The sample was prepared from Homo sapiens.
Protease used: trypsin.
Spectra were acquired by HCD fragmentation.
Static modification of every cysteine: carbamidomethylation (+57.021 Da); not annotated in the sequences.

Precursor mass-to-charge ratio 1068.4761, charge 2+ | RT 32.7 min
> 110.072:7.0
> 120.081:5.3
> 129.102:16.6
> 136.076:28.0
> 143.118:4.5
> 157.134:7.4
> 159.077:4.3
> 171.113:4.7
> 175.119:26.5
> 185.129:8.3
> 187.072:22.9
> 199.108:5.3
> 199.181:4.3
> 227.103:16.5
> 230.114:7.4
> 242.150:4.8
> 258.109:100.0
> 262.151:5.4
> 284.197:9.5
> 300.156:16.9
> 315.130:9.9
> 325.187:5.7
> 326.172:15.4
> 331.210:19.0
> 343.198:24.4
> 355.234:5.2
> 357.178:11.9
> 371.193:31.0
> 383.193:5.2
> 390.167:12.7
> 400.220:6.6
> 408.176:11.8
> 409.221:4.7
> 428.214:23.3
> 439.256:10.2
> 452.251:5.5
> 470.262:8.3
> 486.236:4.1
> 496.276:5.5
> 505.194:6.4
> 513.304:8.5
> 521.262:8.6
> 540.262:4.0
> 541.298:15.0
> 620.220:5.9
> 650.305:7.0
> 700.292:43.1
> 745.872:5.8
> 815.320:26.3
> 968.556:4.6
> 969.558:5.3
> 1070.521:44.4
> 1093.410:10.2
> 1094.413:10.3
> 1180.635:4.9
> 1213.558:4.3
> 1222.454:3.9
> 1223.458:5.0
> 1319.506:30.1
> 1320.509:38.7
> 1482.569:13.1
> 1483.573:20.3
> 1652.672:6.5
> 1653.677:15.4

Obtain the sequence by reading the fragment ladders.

The neutral mass is 2134.938 Da for the 2+ precursor at m/z 1068.4761.

The y ladder begins at 19.018 (water plus a proton) and is read from the C-terminus:
y1 175.119: +156.101 = R
y2 262.151: +87.032 = S
y3 409.221: +147.070 = F
y4 540.262: +131.041 = M
y5 700.292: +160.030 = C(+57.02)
y6 815.320: +115.028 = D
y8 1093.410: +278.090 = perhaps D + Y, or F + M, or M + M(+15.99) (order unknown)
y9 1222.454: +129.044 = E
y10 1319.506: +97.052 = P
y11 1482.569: +163.063 = Y
y13 1652.672: +170.103 = perhaps A + V, or G + L/I (order unknown)
Spacing between the final y ion and MH+: 483.27 = an unread stretch

b ladder from the N-terminus, baseline proton = 1.007:
b 187.072: +186.065 = perhaps W, or A + D, or E + G (order unknown)
b 258.109: +71.037 = A
b 371.193: +113.084 = L/I
b 541.298: +170.105 = perhaps A + V, or G + L/I (order unknown)

Across the two ladders, b 371.193 to the complement of y 1652.672: 113.09 = L/I
Across the two ladders, b 541.298 to the complement of y 1652.672: 57.02 = G
Across the two ladders, b 541.298 to the complement of y 1482.569: 113.09 = L/I

Combined: (186.065 Da)ALLGLYPE(278.090 Da)DCMFSR. These steps give only the mass of each gap. L stands for leucine or isoleucine, which have the same mass.

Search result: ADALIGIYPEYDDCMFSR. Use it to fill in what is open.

- AD: calculated 186.064, observed 186.065
- YD: calculated 278.090, observed 278.090
Its calculated mass is 2134.934 Da, and the precursor gives 2134.938.

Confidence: 99%
Assignments:
ion	m/z
Imm-F	120.081
Imm-Y	136.076
internal IG-CO	143.118
internal AL-CO	157.134
a2	159.077
internal IG	171.113
y1	175.119
internal AL	185.129
b2	187.072
internal PE-CO	199.108
internal PE	227.103
a3	230.114
b3	258.109
y2	262.151
internal LIG	284.197
internal DAL	300.156
a4	343.198
internal ALIG	355.234
b4	371.193
internal YPE	390.167
y3	409.221
internal PEYD	505.194
a6	513.304
y4	540.262
b6	541.298
internal PEYDD	620.220
y5	700.292
y6	815.320
y8	1093.410
y8 13C	1094.413
y9	1222.454
y9 13C	1223.458
y10	1319.506
y10 13C	1320.509
y11	1482.569
y11 13C	1483.573
y13	1652.672